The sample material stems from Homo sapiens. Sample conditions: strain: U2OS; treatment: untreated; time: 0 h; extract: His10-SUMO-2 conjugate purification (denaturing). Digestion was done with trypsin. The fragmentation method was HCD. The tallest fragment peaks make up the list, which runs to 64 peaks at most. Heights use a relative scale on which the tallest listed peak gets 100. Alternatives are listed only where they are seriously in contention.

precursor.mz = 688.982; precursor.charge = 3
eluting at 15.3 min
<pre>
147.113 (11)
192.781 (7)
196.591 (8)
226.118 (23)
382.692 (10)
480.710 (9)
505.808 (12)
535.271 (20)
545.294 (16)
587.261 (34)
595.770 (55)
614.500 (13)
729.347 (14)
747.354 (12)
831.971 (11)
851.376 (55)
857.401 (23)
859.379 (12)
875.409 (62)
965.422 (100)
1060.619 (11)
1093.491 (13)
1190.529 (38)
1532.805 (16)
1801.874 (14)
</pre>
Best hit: TSKVESDQPQNSNDASETK
P(correct): 0.90
Chemical formula: C81H133N25O38
Share of listed intensity explained: 80%
Backbone bonds with an ion: 8 of 18
From protein: Zinc finger homeobox protein 4 (ZFHX4, Q86UP3)
Location: 3300-3318
Order not shown by the fragments: T1-E5, S6-D7, S12-D14, A15-T18
What each peak is: 147.11 [y(1)], 535.27 [y(5)], 851.38 [y(8)], 965.42 [y(9)], 1093.49 [y(10)], 1190.53 [y(11)], 595.77 [y(11)^2], 545.29 [b(5)], 747.35 [b(7)], 875.41 [b(8)], 587.26 [y(11)-NH3^2], 729.35 [b(7)-H2O], 857.40 [b(8)-H2O], 226.12 [internal QP]